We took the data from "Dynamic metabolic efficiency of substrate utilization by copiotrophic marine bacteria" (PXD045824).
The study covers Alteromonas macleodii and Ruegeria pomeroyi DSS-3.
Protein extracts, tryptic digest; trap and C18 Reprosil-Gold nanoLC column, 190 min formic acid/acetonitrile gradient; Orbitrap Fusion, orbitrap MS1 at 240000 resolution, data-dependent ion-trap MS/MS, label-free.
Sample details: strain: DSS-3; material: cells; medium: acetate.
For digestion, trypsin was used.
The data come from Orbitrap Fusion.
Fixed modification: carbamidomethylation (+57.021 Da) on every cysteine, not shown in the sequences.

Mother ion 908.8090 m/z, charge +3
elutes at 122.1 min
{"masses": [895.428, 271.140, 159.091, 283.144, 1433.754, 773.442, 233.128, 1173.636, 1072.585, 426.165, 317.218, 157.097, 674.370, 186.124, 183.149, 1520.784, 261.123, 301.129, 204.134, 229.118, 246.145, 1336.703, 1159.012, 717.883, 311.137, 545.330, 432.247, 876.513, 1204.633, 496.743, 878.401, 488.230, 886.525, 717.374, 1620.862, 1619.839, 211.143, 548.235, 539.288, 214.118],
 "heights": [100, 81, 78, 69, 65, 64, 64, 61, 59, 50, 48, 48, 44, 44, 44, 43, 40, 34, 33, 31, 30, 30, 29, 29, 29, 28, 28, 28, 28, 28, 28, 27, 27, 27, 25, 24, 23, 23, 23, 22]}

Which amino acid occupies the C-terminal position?
That is lysine (K).

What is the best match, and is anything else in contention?
1. FYDLNKNPIVSPYTGEIVELDLGK: confident

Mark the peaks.
internal PI-CO = 183.149, y_2-H2O = 186.124, y_2 = 204.134, internal PI = 211.143, internal DL = 229.118, internal PY-CO = 233.128, internal PY = 261.123, a_2 = 283.144, b_2 = 311.137, y_3 = 317.218, b_3 = 426.165, y_4 = 432.247, b_8-NH3^2 = 488.230, b_8^2 = 496.743, y_5 = 545.330, internal PYTGE = 548.235, y_6 = 674.370, y_13^2 = 717.374, y_7 = 773.442, b_7-NH3 = 878.401, y_8 = 886.525, b_7 = 895.428, y_10 = 1072.585, y_11 = 1173.636, b_10 = 1204.633, y_12 = 1336.703, y_13 = 1433.754, y_14 = 1520.784, y_15 = 1619.839

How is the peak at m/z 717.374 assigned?
m/z 717.374, ion y_13^2, the last 13 residues (PYTGEIVELDLGK), charge 2+.